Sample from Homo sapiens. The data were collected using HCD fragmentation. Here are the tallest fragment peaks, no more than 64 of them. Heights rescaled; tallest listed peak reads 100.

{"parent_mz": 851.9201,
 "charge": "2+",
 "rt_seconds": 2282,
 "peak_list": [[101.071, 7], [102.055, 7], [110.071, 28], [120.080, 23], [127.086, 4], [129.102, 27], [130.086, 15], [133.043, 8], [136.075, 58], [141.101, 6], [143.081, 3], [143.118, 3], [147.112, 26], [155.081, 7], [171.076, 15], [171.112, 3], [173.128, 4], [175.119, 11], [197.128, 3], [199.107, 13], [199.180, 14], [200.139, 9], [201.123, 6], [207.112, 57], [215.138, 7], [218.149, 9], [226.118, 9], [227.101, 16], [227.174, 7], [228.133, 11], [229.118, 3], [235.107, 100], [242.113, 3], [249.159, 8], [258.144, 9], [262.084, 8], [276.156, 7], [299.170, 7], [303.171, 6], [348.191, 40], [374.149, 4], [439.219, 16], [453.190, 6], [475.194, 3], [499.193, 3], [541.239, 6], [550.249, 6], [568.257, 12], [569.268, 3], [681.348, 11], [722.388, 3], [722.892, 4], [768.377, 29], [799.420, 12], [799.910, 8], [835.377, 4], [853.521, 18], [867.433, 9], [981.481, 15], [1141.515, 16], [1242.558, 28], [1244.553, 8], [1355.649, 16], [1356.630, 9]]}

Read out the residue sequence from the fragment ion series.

For precursor m/z 851.9201 and charge 2+: neutral mass 1701.826 Da.

Reading from the C-terminal end, the y series starts at water plus a proton (19.018):
y1 147.112: +128.094 = K
y2 276.156: +129.044 = E
y3 439.219: +163.063 = Y
y4 568.257: +129.038 = E
y5 681.348: +113.091 = L/I
y6 768.377: +87.029 = S
y7 867.433: +99.056 = V
y8 981.481: +114.048 = N
y9 1141.515: +160.034 = C(+57.02)
y10 1242.558: +101.043 = T
y11 1355.649: +113.091 = L/I
Gap between the last y ion and the whole peptide (MH+): 347.18 = unidentified residues

b ions in order from the N-terminus, measured from a proton (1.007):
b2 235.107: +234.100 = tentatively A + Y, or F + S, or H + P, order unknown
b3 348.191: +113.084 = L/I

That gives {234.100}LLTC(+57.02)NVSLEYEK; these steps do not settle the rest. I and L are not distinguished.

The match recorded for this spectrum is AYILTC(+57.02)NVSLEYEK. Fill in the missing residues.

AY weighs 234.100, for the gap of 234.100.
Total: 1701.828 Da calculated, 1701.826 Da from the precursor.

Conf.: firm
Identified fragments:
102.055  immonium E
129.102  y1-H2O
130.086  y1-NH3
133.043  immonium C(cam)
136.075  immonium Y
147.112  y1
173.128  internal SL-CO
197.128  internal LT-H2O
199.180  internal IL-CO
201.123  internal SL
207.112  a2
215.138  internal LT
227.174  internal IL
235.107  b2
258.144  y2-H2O
262.084  internal TC(+57.02)
276.156  y2
348.191  b3
374.149  internal C(+57.02)NV
439.219  y3
475.194  internal TC(+57.02)NV
550.249  y4-H2O
568.257  y4
681.348  y5
768.377  y6
867.433  y7
981.481  y8
1141.515  y9
1242.558  y10
1355.649  y11